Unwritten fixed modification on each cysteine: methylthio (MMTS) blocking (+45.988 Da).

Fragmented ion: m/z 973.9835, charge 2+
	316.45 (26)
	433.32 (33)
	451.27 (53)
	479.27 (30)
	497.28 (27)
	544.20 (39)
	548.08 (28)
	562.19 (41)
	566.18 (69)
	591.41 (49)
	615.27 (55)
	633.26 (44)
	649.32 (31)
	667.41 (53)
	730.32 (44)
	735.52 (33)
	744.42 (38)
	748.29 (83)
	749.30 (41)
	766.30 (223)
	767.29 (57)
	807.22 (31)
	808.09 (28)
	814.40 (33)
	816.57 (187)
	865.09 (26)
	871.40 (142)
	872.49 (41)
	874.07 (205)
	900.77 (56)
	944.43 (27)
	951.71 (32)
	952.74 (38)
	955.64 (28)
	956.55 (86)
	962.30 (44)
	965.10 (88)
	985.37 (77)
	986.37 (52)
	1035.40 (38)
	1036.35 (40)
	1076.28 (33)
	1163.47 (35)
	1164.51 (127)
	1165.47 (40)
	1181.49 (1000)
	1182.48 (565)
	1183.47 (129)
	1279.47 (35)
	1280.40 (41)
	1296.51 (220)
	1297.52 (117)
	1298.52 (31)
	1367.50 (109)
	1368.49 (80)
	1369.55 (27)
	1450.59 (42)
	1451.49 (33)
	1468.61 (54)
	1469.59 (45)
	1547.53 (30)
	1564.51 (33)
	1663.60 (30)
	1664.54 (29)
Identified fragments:
mz,ion
814.40,y7
871.40,y8 +G
985.37,y9 +N
1181.49,y11 +PV
1296.51,y12 +D
1367.50,y13 +A
1468.61,y14 +T
816.57,y15 2+ +Y
874.07,y16 2+ +D
766.30,b7
962.30,b9 +PV
1076.28,b10 +N
1280.40,b12 +GF
1564.51,b15 +NAV
1663.60,b16 +V
1163.47,y11-H2O
1164.51,y11-NH3
1279.47,y12-NH3
1450.59,y14-H2O
562.19,b5-H2O
633.26,b6-H2O
748.29,b7-H2O
944.43,b9-H2O
1547.53,b15-NH3
965.10,precursor-H2O 2+
749.30,b7-H2O 13C
767.29,b7 13C
872.49,y8 13C
986.37,y9 13C
1165.47,y11-NH3 13C
1182.48,y11 13C
1297.52,y12 13C
1368.49,y13 13C
1451.49,y14-H2O 13C
1469.59,y14 13C
1664.54,b16 13C
Peptide call: TVDYTADPVNGFNAVVHK [very strong, 99%]
Mods: none
Error: -0.5 ppm
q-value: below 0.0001

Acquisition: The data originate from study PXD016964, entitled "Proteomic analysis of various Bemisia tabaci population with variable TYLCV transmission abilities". The sample derives from Bemisia tabaci. Whole-body proteomes of nine laboratory-reared whitefly populations from two cryptic species (MEAM1 and MED) differing in their ability to transmit Tomato yellow leaf curl virus were compared. The aim was to find insect and bacterial symbiont proteins associated with efficient virus transmission, with three biological and three technical replicates per population. The sample: material: whole adult insects; medium: cotton seedlings. Cleaved with trypsin. Measured on LTQ Orbitrap Velos. Fragment masses are of low resolution, good to about 0.5 m/z.